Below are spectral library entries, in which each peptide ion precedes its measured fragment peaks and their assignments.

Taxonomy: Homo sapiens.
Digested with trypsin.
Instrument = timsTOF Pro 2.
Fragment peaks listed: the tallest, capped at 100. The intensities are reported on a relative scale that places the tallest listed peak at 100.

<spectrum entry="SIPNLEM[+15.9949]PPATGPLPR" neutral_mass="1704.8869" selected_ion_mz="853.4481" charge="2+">
<peakList>
<p MZ="1704.725" rel_int="100.0"/>
<p MZ="1505.761" rel_int="99.8" assignment="y14"/>
<p MZ="1391.537" rel_int="58.3"/>
<p MZ="683.307" rel_int="38.3"/>
<p MZ="1591.670" rel_int="33.2"/>
<p MZ="752.812" rel_int="23.6"/>
<p MZ="844.406" rel_int="20.2"/>
<p MZ="905.518" rel_int="14.9" assignment="y9"/>
<p MZ="1178.518" rel_int="13.8"/>
<p MZ="843.869" rel_int="11.3"/>
<p MZ="596.276" rel_int="10.8"/>
<p MZ="429.198" rel_int="9.4"/>
<p MZ="1702.787" rel_int="9.2"/>
<p MZ="1277.493" rel_int="9.1"/>
<p MZ="1705.751" rel_int="8.6"/>
<p MZ="1023.439" rel_int="7.3"/>
<p MZ="1160.528" rel_int="6.8"/>
<p MZ="709.233" rel_int="6.3"/>
<p MZ="867.423" rel_int="6.1"/>
<p MZ="909.356" rel_int="5.7"/>
<p MZ="528.261" rel_int="5.7"/>
<p MZ="787.316" rel_int="5.4"/>
<p MZ="843.412" rel_int="5.3"/>
<p MZ="1334.508" rel_int="5.2"/>
<p MZ="835.361" rel_int="5.0"/>
<p MZ="801.380" rel_int="4.9" assignment="b7"/>
<p MZ="743.380" rel_int="4.3"/>
<p MZ="1489.748" rel_int="4.3"/>
<p MZ="487.248" rel_int="4.0"/>
<p MZ="1641.845" rel_int="3.8"/>
<p MZ="539.254" rel_int="3.7"/>
<p MZ="863.348" rel_int="3.7"/>
<p MZ="666.282" rel_int="3.5"/>
<p MZ="764.294" rel_int="3.4"/>
<p MZ="601.260" rel_int="3.3"/>
<p MZ="622.311" rel_int="3.2"/>
<p MZ="1506.622" rel_int="3.1"/>
<p MZ="1219.566" rel_int="3.1"/>
<p MZ="891.335" rel_int="3.0"/>
<p MZ="849.396" rel_int="2.8"/>
<p MZ="1100.980" rel_int="2.7"/>
<p MZ="1517.710" rel_int="2.7"/>
<p MZ="1133.446" rel_int="2.6"/>
<p MZ="1182.581" rel_int="2.6" assignment="y11 isotope"/>
<p MZ="1052.553" rel_int="2.5" assignment="y10"/>
<p MZ="596.158" rel_int="2.5"/>
<p MZ="1161.555" rel_int="2.4"/>
<p MZ="838.316" rel_int="2.4"/>
<p MZ="1181.578" rel_int="2.4" assignment="y11"/>
<p MZ="296.201" rel_int="2.4"/>
<p MZ="743.801" rel_int="2.4"/>
<p MZ="627.299" rel_int="2.3"/>
<p MZ="616.295" rel_int="2.3"/>
<p MZ="371.226" rel_int="2.2"/>
<p MZ="960.474" rel_int="2.2"/>
<p MZ="483.240" rel_int="2.1"/>
<p MZ="1294.691" rel_int="2.0" assignment="y12"/>
<p MZ="655.419" rel_int="2.0"/>
<p MZ="783.361" rel_int="2.0" assignment="b7-H2O"/>
<p MZ="1184.586" rel_int="1.9"/>
<p MZ="761.247" rel_int="1.8"/>
<p MZ="750.294" rel_int="1.8"/>
<p MZ="754.829" rel_int="1.8"/>
<p MZ="693.288" rel_int="1.8"/>
<p MZ="995.480" rel_int="1.8" assignment="b9"/>
<p MZ="672.172" rel_int="1.7"/>
<p MZ="737.379" rel_int="1.7" assignment="b7-CH4SO"/>
<p MZ="554.245" rel_int="1.7"/>
<p MZ="662.328" rel_int="1.7"/>
<p MZ="638.864" rel_int="1.6"/>
<p MZ="590.260" rel_int="1.6"/>
<p MZ="563.226" rel_int="1.5"/>
<p MZ="408.220" rel_int="1.5"/>
<p MZ="631.731" rel_int="1.5"/>
<p MZ="636.336" rel_int="1.5" assignment="b6-H2O"/>
<p MZ="683.840" rel_int="1.5"/>
<p MZ="404.221" rel_int="1.5"/>
<p MZ="640.235" rel_int="1.4"/>
<p MZ="1093.081" rel_int="1.4"/>
<p MZ="890.569" rel_int="1.4"/>
<p MZ="1091.498" rel_int="1.4"/>
<p MZ="1490.655" rel_int="1.4"/>
<p MZ="522.175" rel_int="1.4"/>
<p MZ="1408.720" rel_int="1.4" assignment="y13"/>
<p MZ="1221.498" rel_int="1.4"/>
<p MZ="1022.558" rel_int="1.4"/>
<p MZ="1109.518" rel_int="1.3"/>
<p MZ="445.200" rel_int="1.3"/>
<p MZ="753.889" rel_int="1.3"/>
<p MZ="624.212" rel_int="1.3"/>
<p MZ="241.189" rel_int="1.3"/>
<p MZ="503.266" rel_int="1.2"/>
<p MZ="1296.696" rel_int="1.2"/>
<p MZ="683.174" rel_int="1.2"/>
<p MZ="451.171" rel_int="1.2"/>
<p MZ="1003.418" rel_int="1.1"/>
<p MZ="1156.582" rel_int="1.1"/>
<p MZ="640.375" rel_int="1.1" assignment="y6"/>
<p MZ="500.328" rel_int="1.1"/>
<p MZ="412.216" rel_int="1.1" assignment="b4"/>
</peakList>
</spectrum>
Probability correct: 0.99

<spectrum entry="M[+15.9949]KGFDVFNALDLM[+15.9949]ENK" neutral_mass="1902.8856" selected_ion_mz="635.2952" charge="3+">
<peakList>
<p MZ="765.340" rel_int="100.0" assignment="y6"/>
<p MZ="878.426" rel_int="73.0" assignment="y7"/>
<p MZ="694.316" rel_int="60.0" assignment="b6"/>
<p MZ="841.382" rel_int="34.3" assignment="b7"/>
<p MZ="1254.540" rel_int="29.8"/>
<p MZ="1026.463" rel_int="28.1" assignment="b9"/>
<p MZ="478.227" rel_int="23.9" assignment="b8 2+"/>
<p MZ="1063.499" rel_int="22.4" assignment="y9"/>
<p MZ="547.777" rel_int="21.5"/>
<p MZ="595.252" rel_int="19.0" assignment="b5"/>
<p MZ="1901.969" rel_int="17.7"/>
<p MZ="650.316" rel_int="17.0" assignment="y5"/>
<p MZ="949.464" rel_int="16.0" assignment="y8"/>
<p MZ="629.294" rel_int="13.6" assignment="prec-H2O 3+"/>
<p MZ="777.381" rel_int="12.8" assignment="y13-H2O 2+"/>
<p MZ="898.471" rel_int="12.2"/>
<p MZ="666.305" rel_int="11.2"/>
<p MZ="1738.744" rel_int="10.9"/>
<p MZ="593.305" rel_int="9.1"/>
<p MZ="965.551" rel_int="9.0"/>
<p MZ="1418.660" rel_int="9.0"/>
<p MZ="676.313" rel_int="9.0" assignment="b6-H2O"/>
<p MZ="514.243" rel_int="8.1"/>
<p MZ="814.435" rel_int="8.1"/>
<p MZ="2623.401" rel_int="8.0"/>
<p MZ="432.202" rel_int="8.0"/>
<p MZ="534.606" rel_int="7.9"/>
<p MZ="602.753" rel_int="7.9"/>
<p MZ="830.379" rel_int="7.9"/>
<p MZ="671.372" rel_int="7.8"/>
<p MZ="629.960" rel_int="7.7"/>
<p MZ="775.351" rel_int="7.6"/>
<p MZ="586.583" rel_int="7.4"/>
<p MZ="491.738" rel_int="7.3"/>
<p MZ="320.132" rel_int="7.2"/>
<p MZ="269.167" rel_int="7.2"/>
<p MZ="981.446" rel_int="7.0"/>
<p MZ="924.486" rel_int="7.0"/>
<p MZ="537.233" rel_int="6.9" assignment="y4"/>
<p MZ="626.665" rel_int="6.9"/>
<p MZ="666.953" rel_int="6.7"/>
<p MZ="955.419" rel_int="6.6" assignment="b8"/>
<p MZ="820.470" rel_int="6.5"/>
<p MZ="448.440" rel_int="6.3"/>
<p MZ="520.228" rel_int="5.9"/>
<p MZ="780.330" rel_int="5.8"/>
<p MZ="754.403" rel_int="5.5"/>
<p MZ="597.267" rel_int="5.4" assignment="y10-NH3 2+"/>
<p MZ="862.966" rel_int="5.4"/>
<p MZ="501.276" rel_int="5.3"/>
<p MZ="620.281" rel_int="5.2"/>
<p MZ="532.191" rel_int="5.2"/>
<p MZ="1075.427" rel_int="5.2"/>
<p MZ="478.944" rel_int="5.1"/>
<p MZ="419.197" rel_int="5.1"/>
<p MZ="1130.596" rel_int="5.0"/>
<p MZ="355.177" rel_int="5.0"/>
<p MZ="422.702" rel_int="5.0"/>
<p MZ="623.307" rel_int="4.9"/>
<p MZ="421.202" rel_int="4.8" assignment="b7 2+"/>
<p MZ="799.394" rel_int="4.7"/>
<p MZ="808.360" rel_int="4.6"/>
<p MZ="577.243" rel_int="4.6" assignment="b5-H2O"/>
<p MZ="751.420" rel_int="4.5"/>
<p MZ="602.286" rel_int="4.5"/>
<p MZ="1047.476" rel_int="4.4"/>
<p MZ="660.328" rel_int="4.4"/>
<p MZ="580.795" rel_int="4.4"/>
<p MZ="760.348" rel_int="4.3"/>
<p MZ="696.939" rel_int="4.3"/>
<p MZ="818.464" rel_int="4.3"/>
<p MZ="1074.493" rel_int="4.2"/>
<p MZ="823.338" rel_int="4.1"/>
<p MZ="804.850" rel_int="4.1"/>
<p MZ="1065.597" rel_int="4.1"/>
<p MZ="480.256" rel_int="4.0"/>
<p MZ="696.336" rel_int="4.0"/>
<p MZ="830.479" rel_int="4.0"/>
<p MZ="684.331" rel_int="4.0" assignment="b12 2+"/>
<p MZ="716.367" rel_int="4.0"/>
<p MZ="573.302" rel_int="3.9"/>
<p MZ="441.178" rel_int="3.9"/>
<p MZ="774.320" rel_int="3.8"/>
<p MZ="687.303" rel_int="3.8"/>
<p MZ="505.197" rel_int="3.7" assignment="int DLM[+15.9949]E"/>
<p MZ="1236.608" rel_int="3.6"/>
<p MZ="789.451" rel_int="3.6"/>
<p MZ="253.140" rel_int="3.5"/>
<p MZ="999.529" rel_int="3.5"/>
<p MZ="245.092" rel_int="3.5"/>
<p MZ="724.302" rel_int="3.5"/>
<p MZ="692.399" rel_int="3.5"/>
<p MZ="392.113" rel_int="3.4"/>
<p MZ="277.140" rel_int="3.4"/>
<p MZ="1131.515" rel_int="3.3"/>
<p MZ="814.315" rel_int="3.3"/>
<p MZ="858.412" rel_int="3.3"/>
<p MZ="747.327" rel_int="3.3" assignment="y6-H2O"/>
<p MZ="994.489" rel_int="3.3"/>
<p MZ="401.145" rel_int="3.2"/>
</peakList>
</spectrum>
Probability correct: 0.99